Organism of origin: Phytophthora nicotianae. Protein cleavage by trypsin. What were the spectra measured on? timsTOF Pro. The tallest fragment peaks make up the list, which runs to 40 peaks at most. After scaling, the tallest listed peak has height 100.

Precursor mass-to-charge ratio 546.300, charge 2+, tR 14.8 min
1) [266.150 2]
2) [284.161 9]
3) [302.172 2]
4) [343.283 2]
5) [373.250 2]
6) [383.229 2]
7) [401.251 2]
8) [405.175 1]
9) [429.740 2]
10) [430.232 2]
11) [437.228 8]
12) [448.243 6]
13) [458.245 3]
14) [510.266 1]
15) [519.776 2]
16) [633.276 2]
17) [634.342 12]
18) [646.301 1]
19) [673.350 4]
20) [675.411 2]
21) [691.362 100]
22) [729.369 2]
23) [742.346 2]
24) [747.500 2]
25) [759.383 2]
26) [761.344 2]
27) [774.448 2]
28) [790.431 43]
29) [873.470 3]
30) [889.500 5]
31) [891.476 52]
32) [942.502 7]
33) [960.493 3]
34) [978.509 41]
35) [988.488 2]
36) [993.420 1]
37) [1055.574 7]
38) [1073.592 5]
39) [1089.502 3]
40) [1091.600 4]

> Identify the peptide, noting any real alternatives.
LSTVGSVDVSK [firm, 99%]

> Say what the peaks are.
b3-H2O 284.161 | b3 302.172 | b4-H2O 383.229 | y4-H2O 430.232 | y4 448.243 | y6 634.342 | y7-H2O 673.350 | y7 691.362 | b8 759.383 | y8 790.431 | y9-H2O 873.470 | y9 891.476 | y10-H2O 960.493 | y10 978.509 | p 1091.600

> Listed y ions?
y4, y6, y7, y8, y9 and y10.

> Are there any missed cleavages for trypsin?
The peptide contains none.

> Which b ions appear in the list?
b3 and b8.

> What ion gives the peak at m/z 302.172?
m/z 302.172 = b3; the first 3 residues (LST), charge 1+.